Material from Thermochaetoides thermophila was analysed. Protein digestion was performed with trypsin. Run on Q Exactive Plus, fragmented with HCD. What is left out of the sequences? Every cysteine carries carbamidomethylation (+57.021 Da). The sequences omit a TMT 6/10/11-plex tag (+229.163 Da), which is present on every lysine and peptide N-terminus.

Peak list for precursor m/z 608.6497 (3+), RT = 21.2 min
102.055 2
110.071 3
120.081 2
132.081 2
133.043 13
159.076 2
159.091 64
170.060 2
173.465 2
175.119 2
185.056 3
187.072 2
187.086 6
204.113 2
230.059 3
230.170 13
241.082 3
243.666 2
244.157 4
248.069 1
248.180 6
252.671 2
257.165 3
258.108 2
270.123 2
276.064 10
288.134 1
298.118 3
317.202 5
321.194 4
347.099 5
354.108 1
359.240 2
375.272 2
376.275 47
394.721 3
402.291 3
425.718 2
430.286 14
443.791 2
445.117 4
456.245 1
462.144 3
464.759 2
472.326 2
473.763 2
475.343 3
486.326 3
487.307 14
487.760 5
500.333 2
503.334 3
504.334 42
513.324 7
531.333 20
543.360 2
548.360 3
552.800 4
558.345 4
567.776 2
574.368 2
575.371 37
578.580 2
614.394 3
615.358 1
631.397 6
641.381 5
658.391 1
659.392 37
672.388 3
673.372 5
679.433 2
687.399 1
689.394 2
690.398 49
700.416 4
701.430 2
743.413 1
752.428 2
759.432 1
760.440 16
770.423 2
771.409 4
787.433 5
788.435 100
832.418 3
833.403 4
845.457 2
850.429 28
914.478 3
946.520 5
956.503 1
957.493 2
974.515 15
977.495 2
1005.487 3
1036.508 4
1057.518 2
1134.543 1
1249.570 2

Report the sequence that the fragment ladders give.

Converting the precursor at m/z 608.6497 (3+) to neutral mass gives 1822.927 Da.

y ladder as read from the C-terminus, with water plus a proton (19.018) as the base:
y1 376.275: +357.257 = K(+229.16)
y2 504.334: +128.059 = Q
y3 575.371: +71.037 = A
y4 690.398: +115.027 = D
y5 850.429: +160.031 = C(+57.02)
y6 1036.508: +186.079 = W
Last y ion to MH+: 787.43 = a gap, left open

From the N-terminus, the b series, with one proton (1.007) as its origin:
b1 317.202: +316.195 = S with the terminal +229.16
b2 430.286: +113.084 = L/I
b3 531.333: +101.047 = T
b4 659.392: +128.059 = Q
b5 788.435: +129.043 = E
b6 974.515: +186.080 = W
b7 1134.543: +160.028 = C(+57.02)
b8 1249.570: +115.027 = D
Delta (MH+ - H2O - last b): 556.35 = a gap, left open

This spectrum was matched to SITQEWCDAQK, which has a computed mass of 1822.929 Da. Telling L from I takes more than these masses.

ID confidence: 99%
Assigned peaks: 102.055 Imm-E; 133.043 Imm-C(cam); 159.076 internal DA-28; 159.091 Imm-W; 187.072 internal DA; 230.170 intact tag; 244.157 y2-17^2; 248.069 internal CD-28; 252.671 y2^2; 258.108 internal QE; 276.064 internal CD; 317.202 b1; 347.099 internal CDA; 376.275 y1; 402.291 a2; 425.718 y5^2; 430.286 b2; 462.144 internal WCD; 486.326 y2-18; 487.307 y2-17; 503.334 a3; 504.334 y2; 513.324 b3-18; 531.333 b3; 558.345 y3-17; 575.371 y3; 631.397 a4; 641.381 b4-18; 659.392 b4; 672.388 y4-18; 673.372 y4-17; 690.398 y4; 760.440 a5; 770.423 b5-18; 771.409 b5-17; 788.435 b5; 832.418 y5-18; 833.403 y5-17; 850.429 y5; 946.520 a6; 956.503 b6-18; 957.493 b6-17; 974.515 b6; 1036.508 y6; 1134.543 b7; 1249.570 b8